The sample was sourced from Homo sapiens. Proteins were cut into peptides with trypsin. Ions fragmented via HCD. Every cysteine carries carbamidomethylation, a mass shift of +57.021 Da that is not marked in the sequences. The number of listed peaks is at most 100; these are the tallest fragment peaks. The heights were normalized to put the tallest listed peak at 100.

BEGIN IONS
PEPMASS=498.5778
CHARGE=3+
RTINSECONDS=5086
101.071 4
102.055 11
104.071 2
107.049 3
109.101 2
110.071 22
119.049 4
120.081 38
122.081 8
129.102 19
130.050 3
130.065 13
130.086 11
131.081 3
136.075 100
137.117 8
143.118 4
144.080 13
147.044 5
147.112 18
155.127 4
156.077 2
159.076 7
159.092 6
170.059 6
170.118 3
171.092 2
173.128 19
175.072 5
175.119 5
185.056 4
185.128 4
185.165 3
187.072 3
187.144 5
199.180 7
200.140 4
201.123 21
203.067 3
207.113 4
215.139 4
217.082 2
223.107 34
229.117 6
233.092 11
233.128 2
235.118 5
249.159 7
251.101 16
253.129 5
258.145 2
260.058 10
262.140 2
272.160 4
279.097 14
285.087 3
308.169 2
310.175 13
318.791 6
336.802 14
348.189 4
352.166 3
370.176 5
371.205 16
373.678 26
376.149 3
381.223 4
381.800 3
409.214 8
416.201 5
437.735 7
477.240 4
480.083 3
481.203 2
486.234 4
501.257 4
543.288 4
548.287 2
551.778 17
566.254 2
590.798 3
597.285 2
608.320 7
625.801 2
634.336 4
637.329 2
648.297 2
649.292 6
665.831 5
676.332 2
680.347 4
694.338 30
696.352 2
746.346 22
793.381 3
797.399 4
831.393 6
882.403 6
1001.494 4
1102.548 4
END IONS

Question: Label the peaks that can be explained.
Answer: 147.11 [y1 +K]; 310.18 [y2 +Y]; 597.29 [y5 +GTE]; 694.34 [y6 +P]; 831.39 [y7 +H]; 416.20 [y7++]; 1001.49 [y9 +GL]; 501.26 [y9++]; 1102.55 [y10 +T]; 551.78 [y10++]; 608.32 [y11++ +I]; 665.83 [y12++ +D]; 279.10 [b2 +YD]; 129.10 [y1-H2O]; 130.09 [y1-NH3]; 676.33 [y6-H2O]; 251.10 [a2]; 272.16 [internal ITG]; 308.17 [internal GLH]; 102.06 [E immonium]; 110.07 [H immonium]; 136.08 [Y immonium]

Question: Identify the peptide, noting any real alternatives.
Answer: YDITGLHPGTEYK [confident]

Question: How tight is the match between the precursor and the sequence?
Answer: That is an error of -5.5 ppm, since the calculated m/z is 498.5805.

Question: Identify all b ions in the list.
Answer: b2.